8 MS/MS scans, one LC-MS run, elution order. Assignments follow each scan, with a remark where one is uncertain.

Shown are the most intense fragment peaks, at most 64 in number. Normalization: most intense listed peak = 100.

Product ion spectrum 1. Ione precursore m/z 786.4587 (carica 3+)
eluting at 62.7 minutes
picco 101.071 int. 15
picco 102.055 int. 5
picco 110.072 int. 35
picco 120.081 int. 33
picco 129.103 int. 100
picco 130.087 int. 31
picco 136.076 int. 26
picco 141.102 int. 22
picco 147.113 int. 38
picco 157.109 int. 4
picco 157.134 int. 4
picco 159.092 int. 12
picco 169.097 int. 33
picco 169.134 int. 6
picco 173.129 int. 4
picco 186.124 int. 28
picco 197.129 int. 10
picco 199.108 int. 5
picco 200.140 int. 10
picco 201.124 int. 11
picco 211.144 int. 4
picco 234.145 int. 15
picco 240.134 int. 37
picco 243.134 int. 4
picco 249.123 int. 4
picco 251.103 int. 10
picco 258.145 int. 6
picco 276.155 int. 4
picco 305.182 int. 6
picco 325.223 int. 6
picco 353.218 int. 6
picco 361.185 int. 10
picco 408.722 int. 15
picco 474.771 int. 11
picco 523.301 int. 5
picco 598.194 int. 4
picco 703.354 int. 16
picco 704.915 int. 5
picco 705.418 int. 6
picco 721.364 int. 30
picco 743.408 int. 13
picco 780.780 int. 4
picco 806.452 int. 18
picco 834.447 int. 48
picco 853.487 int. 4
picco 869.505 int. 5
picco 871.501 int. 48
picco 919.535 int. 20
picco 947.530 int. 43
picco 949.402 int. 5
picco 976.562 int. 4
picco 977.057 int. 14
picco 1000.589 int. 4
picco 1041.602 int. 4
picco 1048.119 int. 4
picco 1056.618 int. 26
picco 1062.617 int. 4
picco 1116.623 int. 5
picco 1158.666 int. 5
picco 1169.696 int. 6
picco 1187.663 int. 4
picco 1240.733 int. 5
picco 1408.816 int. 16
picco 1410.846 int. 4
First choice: RYNSLSILPAALGKPVRDVASK with an M+2 precursor - secure
Fragment matches: y1+ = 147.113 | y2+ = 234.145 | y3+ = 305.182 | y8+ = 871.501 | y10+ = 1056.618 | y11+ = 1169.696 | y12+ = 1240.733 | y14+ = 1408.816 | y14++ = 704.915 | b6+ = 721.364 | b6++ = 361.185 | b7+ = 834.447 | b8+ = 947.530 | b18++ = 976.562 | y1-H2O+ = 129.103 | y1-NH3+ = 130.087 | y8-H2O+ = 853.487 | b6-H2O+ = 703.354 | b7-H2O++ = 408.722 | a7+ = 806.452 | a8+ = 919.535 | PA-CO internal = 141.102 | PA internal = 169.097 | PV-CO internal = 169.134 | SL-CO internal = 173.129 | GK internal = 186.124 | PV internal = 197.129 | SL internal = 201.124 | LP internal = 211.144 | PAA internal = 240.134 | VAS internal = 258.145 | KPV internal = 325.223 | LPAA internal = 353.218 | immonium Y = 136.076 | y14++ isotope = 705.418 | b18++ isotope = 977.057

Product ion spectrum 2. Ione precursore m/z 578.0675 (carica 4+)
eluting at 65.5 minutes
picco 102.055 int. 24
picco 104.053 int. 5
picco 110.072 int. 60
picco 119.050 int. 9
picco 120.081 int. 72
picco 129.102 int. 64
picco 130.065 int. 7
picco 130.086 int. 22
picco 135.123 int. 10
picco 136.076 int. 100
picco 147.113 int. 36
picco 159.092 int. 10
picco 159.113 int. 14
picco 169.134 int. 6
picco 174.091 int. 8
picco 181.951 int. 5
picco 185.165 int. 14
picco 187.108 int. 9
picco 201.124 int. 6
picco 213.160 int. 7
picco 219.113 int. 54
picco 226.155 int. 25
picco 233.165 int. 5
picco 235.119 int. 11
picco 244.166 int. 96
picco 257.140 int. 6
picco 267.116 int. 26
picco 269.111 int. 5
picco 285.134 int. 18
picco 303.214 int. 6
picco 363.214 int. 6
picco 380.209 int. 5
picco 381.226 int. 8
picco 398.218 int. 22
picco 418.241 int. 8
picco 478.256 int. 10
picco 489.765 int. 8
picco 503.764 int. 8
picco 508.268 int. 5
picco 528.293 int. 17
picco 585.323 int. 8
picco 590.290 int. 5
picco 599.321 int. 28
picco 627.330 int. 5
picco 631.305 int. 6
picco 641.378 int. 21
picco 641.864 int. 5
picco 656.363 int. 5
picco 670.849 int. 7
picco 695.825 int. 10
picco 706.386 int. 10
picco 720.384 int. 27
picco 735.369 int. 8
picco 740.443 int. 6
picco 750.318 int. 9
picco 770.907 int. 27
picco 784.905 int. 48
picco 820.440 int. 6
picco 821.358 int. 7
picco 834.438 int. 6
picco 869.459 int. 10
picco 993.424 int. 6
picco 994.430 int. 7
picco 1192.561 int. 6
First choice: VSVGGQRRDLEIEEVLFHPK with an M+1 precursor - secure
Fragment matches: y1+ = 147.113 | y2+ = 244.166 | y3+ = 381.226 | y4+ = 528.293 | y5+ = 641.378 | y6+ = 740.443 | b2+ = 187.108 | b9++ = 478.256 | b11++ = 599.321 | b13++ = 720.384 | b14++ = 784.905 | b15++ = 834.438 | y1-H2O+ = 129.102 | y1-NH3+ = 130.086 | y2-H2O+ = 226.155 | y3-H2O+ = 363.214 | a2+ = 159.113 | VL-CO internal = 185.165 | VL internal = 213.160 | HP internal = 235.119 | FH-CO internal = 257.140 | FH internal = 285.134 | LFH internal = 398.218 | immonium E = 102.055 | immonium H = 110.072 | immonium F = 120.081

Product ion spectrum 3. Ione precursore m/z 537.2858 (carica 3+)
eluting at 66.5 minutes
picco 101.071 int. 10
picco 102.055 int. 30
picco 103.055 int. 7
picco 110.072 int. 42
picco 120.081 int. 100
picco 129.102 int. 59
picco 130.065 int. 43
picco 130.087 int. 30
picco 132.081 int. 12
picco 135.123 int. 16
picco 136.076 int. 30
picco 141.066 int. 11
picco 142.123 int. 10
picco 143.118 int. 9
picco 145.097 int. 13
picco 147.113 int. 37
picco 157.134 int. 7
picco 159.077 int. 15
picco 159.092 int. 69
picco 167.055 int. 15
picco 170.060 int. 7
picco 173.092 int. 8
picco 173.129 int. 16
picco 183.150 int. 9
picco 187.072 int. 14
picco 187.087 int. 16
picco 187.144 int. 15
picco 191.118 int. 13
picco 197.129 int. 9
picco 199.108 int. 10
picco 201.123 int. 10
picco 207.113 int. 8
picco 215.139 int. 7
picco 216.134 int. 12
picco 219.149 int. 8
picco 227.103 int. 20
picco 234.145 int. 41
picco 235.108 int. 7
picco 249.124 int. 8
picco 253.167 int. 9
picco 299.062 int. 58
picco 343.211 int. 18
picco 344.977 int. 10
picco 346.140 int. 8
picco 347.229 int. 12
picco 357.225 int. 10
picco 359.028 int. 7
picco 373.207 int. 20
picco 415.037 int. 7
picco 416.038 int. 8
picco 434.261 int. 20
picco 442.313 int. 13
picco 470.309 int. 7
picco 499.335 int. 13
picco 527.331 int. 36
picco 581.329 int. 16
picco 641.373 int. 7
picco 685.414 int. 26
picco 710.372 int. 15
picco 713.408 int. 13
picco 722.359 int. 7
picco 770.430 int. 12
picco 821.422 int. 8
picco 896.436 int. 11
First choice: LRSIGWGEEFSLSK with an M+1 precursor - secure
Fragment matches: y1+ = 147.113 | y2+ = 234.145 | y3+ = 347.229 | y4+ = 434.261 | y5+ = 581.329 | y6+ = 710.372 | y8+ = 896.436 | b3+ = 357.225 | b4+ = 470.309 | b5+ = 527.331 | b6+ = 713.408 | b7+ = 770.430 | y1-H2O+ = 129.102 | y1-NH3+ = 130.087 | y2-H2O+ = 216.134 | b2-NH3+ = 253.167 | a4+ = 442.313 | a5+ = 499.335 | a6+ = 685.414 | immonium E = 102.055 | immonium F = 120.081 | immonium W = 159.092

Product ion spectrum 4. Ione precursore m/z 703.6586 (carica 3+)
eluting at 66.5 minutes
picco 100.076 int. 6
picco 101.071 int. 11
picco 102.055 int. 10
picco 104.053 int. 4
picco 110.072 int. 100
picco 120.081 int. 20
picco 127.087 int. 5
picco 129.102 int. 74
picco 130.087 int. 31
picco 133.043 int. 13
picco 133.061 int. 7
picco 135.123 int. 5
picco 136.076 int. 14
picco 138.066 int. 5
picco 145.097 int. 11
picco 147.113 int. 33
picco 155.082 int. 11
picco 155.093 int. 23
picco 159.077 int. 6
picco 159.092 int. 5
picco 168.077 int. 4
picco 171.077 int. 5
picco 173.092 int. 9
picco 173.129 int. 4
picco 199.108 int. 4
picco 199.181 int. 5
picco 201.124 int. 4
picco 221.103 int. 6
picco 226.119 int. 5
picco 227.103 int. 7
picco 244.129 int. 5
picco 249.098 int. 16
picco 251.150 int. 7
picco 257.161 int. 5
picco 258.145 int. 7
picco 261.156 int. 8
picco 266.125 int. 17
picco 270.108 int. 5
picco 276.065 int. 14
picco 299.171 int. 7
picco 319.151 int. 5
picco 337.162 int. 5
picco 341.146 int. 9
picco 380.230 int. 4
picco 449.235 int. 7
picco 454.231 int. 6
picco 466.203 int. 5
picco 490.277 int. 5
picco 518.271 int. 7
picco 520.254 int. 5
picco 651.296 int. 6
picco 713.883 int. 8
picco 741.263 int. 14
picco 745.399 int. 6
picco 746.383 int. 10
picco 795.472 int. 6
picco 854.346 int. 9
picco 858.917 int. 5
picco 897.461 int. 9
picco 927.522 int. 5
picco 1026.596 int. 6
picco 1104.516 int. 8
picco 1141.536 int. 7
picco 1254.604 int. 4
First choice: HQAEC(cam)DLLEDMRTFSQK with an M+1 precursor - secure
Fragment matches: y1+ = 147.113 | y7+ = 897.461 | y7++ = 449.235 | y9+ = 1141.536 | b2+ = 266.125 | b3+ = 337.162 | b4+ = 466.203 | b6+ = 741.263 | b7+ = 854.346 | y1-H2O+ = 129.102 | y1-NH3+ = 130.087 | y2-H2O+ = 257.161 | y2-NH3+ = 258.145 | y3-NH3++ = 173.092 | b2-NH3+ = 249.098 | b3-H2O+ = 319.151 | C(cam)D internal = 276.065 | immonium Q = 101.071 | immonium E = 102.055 | immonium M = 104.053 | immonium H = 110.072 | immonium F = 120.081 | immonium C(cam) = 133.043

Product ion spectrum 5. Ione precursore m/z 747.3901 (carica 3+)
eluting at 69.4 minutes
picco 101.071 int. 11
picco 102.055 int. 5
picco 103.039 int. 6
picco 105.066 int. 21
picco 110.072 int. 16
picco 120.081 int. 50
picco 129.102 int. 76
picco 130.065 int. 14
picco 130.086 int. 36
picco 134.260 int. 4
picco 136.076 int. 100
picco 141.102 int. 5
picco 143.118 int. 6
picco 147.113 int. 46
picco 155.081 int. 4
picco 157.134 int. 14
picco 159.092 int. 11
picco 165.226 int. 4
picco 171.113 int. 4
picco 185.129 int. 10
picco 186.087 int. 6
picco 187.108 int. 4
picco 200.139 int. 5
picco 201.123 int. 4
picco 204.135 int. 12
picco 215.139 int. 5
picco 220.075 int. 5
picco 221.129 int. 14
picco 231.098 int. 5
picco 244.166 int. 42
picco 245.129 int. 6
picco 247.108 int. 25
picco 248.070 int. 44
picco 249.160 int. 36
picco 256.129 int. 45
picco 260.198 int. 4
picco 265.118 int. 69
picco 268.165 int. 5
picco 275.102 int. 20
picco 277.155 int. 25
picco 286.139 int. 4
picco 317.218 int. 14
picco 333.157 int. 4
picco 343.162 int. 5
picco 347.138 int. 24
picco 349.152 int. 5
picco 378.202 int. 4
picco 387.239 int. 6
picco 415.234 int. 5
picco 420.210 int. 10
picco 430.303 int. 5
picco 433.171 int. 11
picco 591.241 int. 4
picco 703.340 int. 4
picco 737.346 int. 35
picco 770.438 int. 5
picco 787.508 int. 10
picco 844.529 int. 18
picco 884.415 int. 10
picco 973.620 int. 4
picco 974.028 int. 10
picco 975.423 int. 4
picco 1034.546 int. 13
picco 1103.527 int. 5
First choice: EYGSGSSRDWAAKGPFLLGIK with an M+1 precursor - probable
Fragment matches: y1+ = 147.113 | y2+ = 260.198 | y3+ = 317.218 | y4+ = 430.303 | y7+ = 787.508 | y8+ = 844.529 | y19++ = 974.028 | y1-H2O+ = 129.102 | y1-NH3+ = 130.086 | b2-H2O+ = 275.102 | a1+ = 102.055 | a2+ = 265.118 | GPFL internal = 415.234 | immonium F = 120.081 | immonium Y = 136.076 | immonium W = 159.092

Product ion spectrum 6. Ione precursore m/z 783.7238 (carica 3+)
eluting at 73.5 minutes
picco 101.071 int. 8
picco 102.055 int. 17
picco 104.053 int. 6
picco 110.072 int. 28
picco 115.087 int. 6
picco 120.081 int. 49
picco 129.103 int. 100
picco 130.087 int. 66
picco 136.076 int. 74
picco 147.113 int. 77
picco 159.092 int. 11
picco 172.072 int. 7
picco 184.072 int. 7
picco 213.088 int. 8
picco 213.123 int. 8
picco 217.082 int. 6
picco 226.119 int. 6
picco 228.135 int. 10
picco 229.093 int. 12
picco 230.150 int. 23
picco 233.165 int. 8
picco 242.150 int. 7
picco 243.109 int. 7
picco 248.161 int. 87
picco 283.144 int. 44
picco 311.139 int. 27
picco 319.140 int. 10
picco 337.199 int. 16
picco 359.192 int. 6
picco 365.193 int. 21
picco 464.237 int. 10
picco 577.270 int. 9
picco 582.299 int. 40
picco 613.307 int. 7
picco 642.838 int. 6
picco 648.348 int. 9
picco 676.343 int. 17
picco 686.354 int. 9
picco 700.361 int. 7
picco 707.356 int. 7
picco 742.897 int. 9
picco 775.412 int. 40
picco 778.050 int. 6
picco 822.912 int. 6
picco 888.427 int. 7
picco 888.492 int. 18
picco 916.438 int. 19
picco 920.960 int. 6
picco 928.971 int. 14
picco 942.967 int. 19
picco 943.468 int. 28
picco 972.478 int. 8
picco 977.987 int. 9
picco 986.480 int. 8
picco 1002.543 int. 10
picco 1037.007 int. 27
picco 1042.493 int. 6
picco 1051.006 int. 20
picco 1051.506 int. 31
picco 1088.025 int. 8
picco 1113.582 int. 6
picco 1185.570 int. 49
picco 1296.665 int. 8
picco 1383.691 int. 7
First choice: YFLQRFQSDARELTESETK with an M+1 precursor - probable
Fragment matches: y1+ = 147.113 | y2+ = 248.161 | y4+ = 464.237 | y10++ = 582.299 | b2+ = 311.139 | b9+ = 1185.570 | b15++ = 942.967 | b16++ = 986.480 | b17++ = 1051.006 | y1-H2O+ = 129.103 | y1-NH3+ = 130.087 | y2-H2O+ = 230.150 | y3-H2O+ = 359.192 | b17-NH3++ = 1042.493 | a2+ = 283.144 | ES internal = 217.082 | LQ internal = 242.150 | immonium Q = 101.071 | immonium E = 102.055 | immonium F = 120.081 | immonium Y = 136.076 | b15++ isotope = 943.468 | b17++ isotope = 1051.506

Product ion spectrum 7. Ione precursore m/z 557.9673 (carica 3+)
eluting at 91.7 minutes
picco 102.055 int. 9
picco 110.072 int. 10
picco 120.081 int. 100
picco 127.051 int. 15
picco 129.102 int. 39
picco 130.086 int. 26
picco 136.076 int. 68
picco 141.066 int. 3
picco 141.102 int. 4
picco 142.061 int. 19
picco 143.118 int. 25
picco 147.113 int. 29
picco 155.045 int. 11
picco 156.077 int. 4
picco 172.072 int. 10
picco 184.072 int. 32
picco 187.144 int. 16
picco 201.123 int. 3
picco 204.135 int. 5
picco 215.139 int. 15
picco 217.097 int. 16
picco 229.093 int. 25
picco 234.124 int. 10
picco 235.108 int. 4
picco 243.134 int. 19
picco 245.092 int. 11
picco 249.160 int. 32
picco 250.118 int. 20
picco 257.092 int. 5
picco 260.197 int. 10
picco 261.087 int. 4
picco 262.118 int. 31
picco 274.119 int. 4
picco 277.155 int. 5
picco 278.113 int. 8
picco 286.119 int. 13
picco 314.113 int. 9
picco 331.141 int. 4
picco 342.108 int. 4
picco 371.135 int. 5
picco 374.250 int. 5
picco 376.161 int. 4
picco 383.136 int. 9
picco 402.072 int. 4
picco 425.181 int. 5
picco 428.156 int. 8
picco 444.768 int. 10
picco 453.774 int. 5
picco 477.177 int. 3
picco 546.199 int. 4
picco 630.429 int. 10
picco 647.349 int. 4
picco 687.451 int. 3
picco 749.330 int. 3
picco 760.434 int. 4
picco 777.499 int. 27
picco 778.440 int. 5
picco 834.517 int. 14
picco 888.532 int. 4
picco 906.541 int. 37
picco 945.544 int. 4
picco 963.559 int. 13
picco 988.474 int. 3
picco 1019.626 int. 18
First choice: (cam)-GNFNYIEFTRILK - favoured
Fragment matches: y1+ = 147.113 | y2+ = 260.197 | y3++ = 187.144 | y5+ = 630.429 | y6+ = 777.499 | y7+ = 906.541 | y7++ = 453.774 | y8+ = 1019.626 | b2+ = 229.093 | b3+ = 376.161 | y1-H2O+ = 129.102 | y1-NH3+ = 130.086 | y7-H2O+ = 888.532 | y7-H2O++ = 444.768 | b6-NH3+ = 749.330 | IE-CO internal = 215.139 | NF-CO internal = 234.124 | IE internal = 243.134 | YI-CO internal = 249.160 | NY-CO internal = 250.118 | NF internal = 262.118 | YI internal = 277.155 | NY internal = 278.113 | FNY internal = 425.181 | immonium E = 102.055 | immonium F = 120.081 | immonium Y = 136.076

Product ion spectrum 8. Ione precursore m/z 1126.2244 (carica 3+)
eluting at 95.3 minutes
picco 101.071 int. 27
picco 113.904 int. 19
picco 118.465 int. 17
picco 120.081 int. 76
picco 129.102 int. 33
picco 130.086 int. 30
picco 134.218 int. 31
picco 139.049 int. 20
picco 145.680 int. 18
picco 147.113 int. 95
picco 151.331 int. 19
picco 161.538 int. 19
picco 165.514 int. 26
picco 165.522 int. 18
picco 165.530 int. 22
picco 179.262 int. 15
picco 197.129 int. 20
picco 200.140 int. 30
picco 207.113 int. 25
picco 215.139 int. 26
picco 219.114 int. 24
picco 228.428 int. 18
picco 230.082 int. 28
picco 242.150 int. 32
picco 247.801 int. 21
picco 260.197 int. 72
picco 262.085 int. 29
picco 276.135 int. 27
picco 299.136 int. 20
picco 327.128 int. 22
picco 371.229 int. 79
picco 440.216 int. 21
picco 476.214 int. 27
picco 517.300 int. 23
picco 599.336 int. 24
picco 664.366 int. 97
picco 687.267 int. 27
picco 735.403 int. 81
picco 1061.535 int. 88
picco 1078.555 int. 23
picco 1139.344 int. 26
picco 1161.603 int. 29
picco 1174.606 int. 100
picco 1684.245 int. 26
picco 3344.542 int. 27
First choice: FSVTQNRLDVSTLQSTYM(ox)NPDNLAFQEIK with an M+1 precursor - probable
Fragment matches: y1+ = 147.113 | y2+ = 260.197 | y4+ = 517.300 | y5+ = 664.366 | y6+ = 735.403 | y10+ = 1174.606 | b9+ = 1061.535 | y1-H2O+ = 129.102 | y1-NH3+ = 130.086 | y3-H2O+ = 371.229 | a2+ = 207.113 | TL-H2O internal = 197.129 | TL internal = 215.139 | AF internal = 219.114 | LQ internal = 242.150 | M(ox)N internal = 262.085 | FQ internal = 276.135 | NPD internal = 327.128 | PDNL internal = 440.216 | AFQE internal = 476.214 | immonium Q = 101.071 | immonium F = 120.081

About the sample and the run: Material from Mus musculus was analysed. Proteins were subjected to digestion with trypsin. Acquired with HCD fragmentation.